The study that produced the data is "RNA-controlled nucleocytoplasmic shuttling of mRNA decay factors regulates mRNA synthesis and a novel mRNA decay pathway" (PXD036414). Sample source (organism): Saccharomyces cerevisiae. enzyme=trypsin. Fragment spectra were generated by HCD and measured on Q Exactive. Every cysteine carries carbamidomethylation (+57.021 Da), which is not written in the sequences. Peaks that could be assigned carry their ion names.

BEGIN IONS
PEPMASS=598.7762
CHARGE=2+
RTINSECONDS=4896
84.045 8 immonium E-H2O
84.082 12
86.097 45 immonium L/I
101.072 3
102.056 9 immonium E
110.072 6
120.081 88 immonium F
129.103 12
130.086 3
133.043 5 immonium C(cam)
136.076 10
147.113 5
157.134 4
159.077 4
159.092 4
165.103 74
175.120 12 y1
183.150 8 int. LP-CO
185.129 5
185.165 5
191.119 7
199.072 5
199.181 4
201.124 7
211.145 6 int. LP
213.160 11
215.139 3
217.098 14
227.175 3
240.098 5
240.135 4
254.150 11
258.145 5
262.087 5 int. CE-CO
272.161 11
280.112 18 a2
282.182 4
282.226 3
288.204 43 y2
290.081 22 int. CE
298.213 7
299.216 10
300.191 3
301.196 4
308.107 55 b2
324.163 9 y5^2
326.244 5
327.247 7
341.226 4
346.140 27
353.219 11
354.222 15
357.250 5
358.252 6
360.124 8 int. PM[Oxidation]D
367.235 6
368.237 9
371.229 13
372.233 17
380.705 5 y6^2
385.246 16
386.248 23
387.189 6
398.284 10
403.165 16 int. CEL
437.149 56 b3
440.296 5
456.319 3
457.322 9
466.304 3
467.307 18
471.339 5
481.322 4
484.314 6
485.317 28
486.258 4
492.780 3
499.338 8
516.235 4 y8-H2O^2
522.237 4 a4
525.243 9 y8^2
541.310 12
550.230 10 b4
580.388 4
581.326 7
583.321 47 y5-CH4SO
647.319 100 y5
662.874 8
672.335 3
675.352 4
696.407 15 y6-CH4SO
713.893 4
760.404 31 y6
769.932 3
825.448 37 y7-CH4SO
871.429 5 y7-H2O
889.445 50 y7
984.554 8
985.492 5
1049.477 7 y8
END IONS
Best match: FCELPM[Oxidation]DLR - 99%
Modifications: oxidation on M6; Share of listed intensity explained: 55%; Source protein: Ribosomal RNA-processing protein 12 (RRP12, Q12754); Organism: Saccharomyces cerevisiae; Order not shown by the fragments: P5-D7